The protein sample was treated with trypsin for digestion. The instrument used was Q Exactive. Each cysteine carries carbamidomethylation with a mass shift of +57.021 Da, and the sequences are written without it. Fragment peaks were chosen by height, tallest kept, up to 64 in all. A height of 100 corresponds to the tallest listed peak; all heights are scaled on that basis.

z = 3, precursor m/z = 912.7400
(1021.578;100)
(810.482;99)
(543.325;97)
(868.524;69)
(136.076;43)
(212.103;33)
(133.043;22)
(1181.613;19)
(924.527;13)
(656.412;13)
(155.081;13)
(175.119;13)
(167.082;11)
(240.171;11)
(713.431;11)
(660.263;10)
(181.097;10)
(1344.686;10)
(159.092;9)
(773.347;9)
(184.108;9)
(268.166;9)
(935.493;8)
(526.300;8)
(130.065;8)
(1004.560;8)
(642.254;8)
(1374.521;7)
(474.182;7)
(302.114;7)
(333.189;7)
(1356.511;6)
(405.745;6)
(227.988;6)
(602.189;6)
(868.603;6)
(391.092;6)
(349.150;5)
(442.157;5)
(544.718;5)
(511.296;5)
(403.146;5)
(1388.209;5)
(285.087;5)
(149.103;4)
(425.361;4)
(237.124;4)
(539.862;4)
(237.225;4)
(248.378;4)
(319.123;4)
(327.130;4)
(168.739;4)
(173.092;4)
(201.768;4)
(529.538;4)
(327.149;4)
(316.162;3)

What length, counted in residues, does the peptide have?
Its length is 25 residues.

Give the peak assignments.
y_1 +R 175.119
y_3 +GT 333.189
y_5 +PL 543.325
y_6 +I 656.412
y_7 +G 713.431
y_8 +P 810.482
y_8++ 405.745
y_9 +N 924.527
y_10 +P 1021.578
y_10++ 511.296
y_11 +C 1181.613
y_12 +Y 1344.686
b_2 +WD 302.114
b_6 660.263
b_7 +I 773.347
y_3-NH3 316.162
y_5-NH3 526.300
y_10-NH3 1004.560
b_6-H2O 642.254
b_13-H2O 1374.521
int. PG 155.081
int. TA 173.092
int. PN-CO 184.108
int. PN 212.103
int. PGI 268.166
int. CDD 391.092
int. DGET 403.146
immonium C(cam) 133.043
immonium Y 136.076
immonium W 159.092

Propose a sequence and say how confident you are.
WDGETAICDDGATYCPNPGIPLGTR [99%]

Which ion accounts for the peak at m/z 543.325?
Identity of m/z 543.325: y_5 - the last 5 residues (PLGTR), charge 1+.

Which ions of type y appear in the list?
y1, y3, y5, y6, y7, y8, y9, y10, y11 and y12.

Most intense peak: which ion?
Ion: y_10. m/z: 1021.578. Corresponds to the last 10 residues (PNPGIPLGTR), charge 1+.

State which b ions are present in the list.
b2, b6 and b7.